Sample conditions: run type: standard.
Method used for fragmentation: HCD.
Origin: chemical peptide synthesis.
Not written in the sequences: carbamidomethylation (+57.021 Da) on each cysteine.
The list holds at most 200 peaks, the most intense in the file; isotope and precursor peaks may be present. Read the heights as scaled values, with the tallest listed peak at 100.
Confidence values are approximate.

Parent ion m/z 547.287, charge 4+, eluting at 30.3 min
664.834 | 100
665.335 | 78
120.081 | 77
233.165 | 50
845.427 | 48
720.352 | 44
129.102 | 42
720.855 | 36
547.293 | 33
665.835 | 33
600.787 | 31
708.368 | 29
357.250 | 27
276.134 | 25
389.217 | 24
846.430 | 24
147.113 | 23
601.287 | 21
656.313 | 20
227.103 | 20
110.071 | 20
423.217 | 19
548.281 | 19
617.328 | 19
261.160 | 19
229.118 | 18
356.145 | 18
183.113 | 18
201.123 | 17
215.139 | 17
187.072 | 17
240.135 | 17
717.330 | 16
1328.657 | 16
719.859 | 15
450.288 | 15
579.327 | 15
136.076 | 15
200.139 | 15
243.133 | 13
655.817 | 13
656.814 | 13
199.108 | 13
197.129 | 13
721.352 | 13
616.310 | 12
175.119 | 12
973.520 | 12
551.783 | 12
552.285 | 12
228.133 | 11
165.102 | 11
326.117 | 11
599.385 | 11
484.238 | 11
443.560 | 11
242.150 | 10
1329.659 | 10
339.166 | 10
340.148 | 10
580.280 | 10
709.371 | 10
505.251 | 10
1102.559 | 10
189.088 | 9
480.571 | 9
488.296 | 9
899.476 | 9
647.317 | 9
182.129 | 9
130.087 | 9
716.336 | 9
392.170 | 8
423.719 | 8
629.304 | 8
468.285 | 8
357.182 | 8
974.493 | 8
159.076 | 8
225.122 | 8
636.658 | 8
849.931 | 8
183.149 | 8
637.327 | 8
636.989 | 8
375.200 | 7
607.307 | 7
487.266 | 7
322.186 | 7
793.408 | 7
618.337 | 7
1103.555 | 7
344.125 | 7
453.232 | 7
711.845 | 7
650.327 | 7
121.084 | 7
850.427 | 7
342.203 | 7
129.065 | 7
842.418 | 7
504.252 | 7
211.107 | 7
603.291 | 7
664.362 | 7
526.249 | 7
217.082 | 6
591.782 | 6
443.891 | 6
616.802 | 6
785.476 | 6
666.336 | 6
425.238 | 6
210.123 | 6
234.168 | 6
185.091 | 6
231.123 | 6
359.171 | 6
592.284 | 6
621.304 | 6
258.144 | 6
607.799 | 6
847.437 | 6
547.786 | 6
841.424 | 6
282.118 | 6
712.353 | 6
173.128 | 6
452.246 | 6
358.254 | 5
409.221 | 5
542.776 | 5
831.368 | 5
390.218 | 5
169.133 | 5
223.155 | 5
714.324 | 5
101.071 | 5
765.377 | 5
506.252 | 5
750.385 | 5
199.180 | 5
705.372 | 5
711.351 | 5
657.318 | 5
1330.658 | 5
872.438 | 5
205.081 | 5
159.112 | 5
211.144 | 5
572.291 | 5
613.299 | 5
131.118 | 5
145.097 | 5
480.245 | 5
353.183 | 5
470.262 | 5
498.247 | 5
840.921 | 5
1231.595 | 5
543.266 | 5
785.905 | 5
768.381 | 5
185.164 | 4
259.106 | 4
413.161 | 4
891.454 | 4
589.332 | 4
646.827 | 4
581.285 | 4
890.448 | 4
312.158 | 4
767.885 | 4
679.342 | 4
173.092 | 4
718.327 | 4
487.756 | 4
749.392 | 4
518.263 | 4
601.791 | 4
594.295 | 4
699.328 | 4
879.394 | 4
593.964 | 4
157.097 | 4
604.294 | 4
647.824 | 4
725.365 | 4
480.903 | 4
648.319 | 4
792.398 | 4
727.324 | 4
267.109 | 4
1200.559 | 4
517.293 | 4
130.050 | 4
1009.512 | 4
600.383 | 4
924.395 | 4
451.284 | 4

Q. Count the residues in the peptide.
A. Residues: 17.

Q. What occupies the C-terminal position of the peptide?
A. K = lysine.

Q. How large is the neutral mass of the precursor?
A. Result 2185.119 Da; calc: (m/z − 1.00728) × 4.

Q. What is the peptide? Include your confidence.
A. LFQVEIQPEEKHEEFRK
Reliability: very strong, 99%

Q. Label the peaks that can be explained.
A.
m/z 101.07: immonium Q
m/z 110.07: immonium H
m/z 120.08: immonium F
m/z 121.08: immonium F iso1
m/z 129.10: y1-H2O
m/z 130.09: y1-NH3
m/z 147.11: y1
m/z 199.11: internal PE-CO
m/z 200.14: internal QV-CO
m/z 201.12: internal VE-CO
m/z 211.11: internal VE-H2O
m/z 215.14: internal EI-CO
m/z 225.12: internal EI-H2O
m/z 227.10: internal PE
m/z 228.13: internal QV
m/z 229.12: internal VE
m/z 233.17: a2
m/z 234.17: a2 iso1
m/z 240.14: internal EK-H2O
m/z 242.15: internal IQ
m/z 243.13: internal EI
m/z 258.14: internal EK
m/z 261.16: b2
m/z 267.11: internal HE
m/z 276.13: internal FQ
m/z 342.20: internal VEI
m/z 356.15: internal PEE
m/z 389.22: b3
m/z 390.22: b3 iso1
m/z 423.22: y6^2
m/z 423.72: y6^2 iso1
m/z 443.56: y10^3
m/z 443.89: y10^3 iso1
m/z 450.29: y3
m/z 470.26: internal QVEI
m/z 484.24: internal PEEK
m/z 487.27: y7^2
m/z 488.30: b4
m/z 542.78: precursor-H2O^4
m/z 543.27: y8-NH3^2
m/z 551.78: y8^2
m/z 552.29: y8^2 iso1
m/z 579.33: y4
m/z 589.33: a5
m/z 607.31: y9-H2O^2
m/z 607.80: y9-NH3^2
m/z 616.31: y9^2
m/z 617.33: b5
m/z 618.34: b5 iso1
m/z 621.30: internal PEEKH
m/z 655.82: y10-H2O^2
m/z 656.31: y10-NH3^2
m/z 656.81: y10-NH3^2 iso1
m/z 657.32: y10-NH3^2 iso2
m/z 664.83: y10^2
m/z 665.34: y10^2 iso1
m/z 665.84: y10^2 iso2
m/z 666.34: y10^2 iso3
m/z 708.37: y5
m/z 709.37: y5 iso1
m/z 719.86: y11-H2O^2
m/z 720.35: y11-NH3^2
m/z 720.86: y11-NH3^2 iso1
m/z 721.35: y11-NH3^2 iso2
m/z 840.92: y13-H2O^2
m/z 841.42: y13-NH3^2
m/z 845.43: y6
m/z 846.43: y6 iso1
m/z 847.44: y6 iso2
m/z 849.93: y13^2
m/z 850.43: y13^2 iso1
m/z 890.45: y14-H2O^2
m/z 899.48: y14^2
m/z 973.52: y7
m/z 1102.56: y8
m/z 1103.56: y8 iso1
m/z 1231.60: y9
m/z 1328.66: y10
m/z 1329.66: y10 iso1
m/z 1330.66: y10 iso2

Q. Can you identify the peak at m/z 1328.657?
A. That peak, m/z 1328.657, is y10: the last 10 residues (PEEKHEEFRK), charge 1+.

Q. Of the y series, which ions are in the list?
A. y1, y3, y4, y5, y6, y7, y8, y9, y10, y13 and y14.

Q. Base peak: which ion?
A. For m/z 664.834, the assignment is y10^2: the last 10 residues (PEEKHEEFRK), charge 2+.